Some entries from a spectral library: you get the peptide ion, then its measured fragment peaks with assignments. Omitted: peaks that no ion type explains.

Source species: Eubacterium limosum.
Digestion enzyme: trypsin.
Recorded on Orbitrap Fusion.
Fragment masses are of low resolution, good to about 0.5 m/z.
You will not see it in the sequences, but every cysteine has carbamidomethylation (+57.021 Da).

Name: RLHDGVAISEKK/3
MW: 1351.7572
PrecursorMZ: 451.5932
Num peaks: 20
261.68 253 b4^2
275.19 399 y2
290.20 644 b5^2
302.87 173 y5^2
338.25 367 y6^2
339.77 999 b6^2
375.14 662 b7^2
407.32 226 b3 or y8-18^2
416.31 246 y8^2
445.72 822 parent-18^3
466.45 188 b9-18^2
475.21 181 b9^2
491.22 582 y4
539.84 480 b10^2
579.23 172 b5
604.16 713 b11^2 or y5
675.33 660 y6
676.39 314 y6 isotope
678.34 360 b6
749.32 226 b7
Est. probability: 99%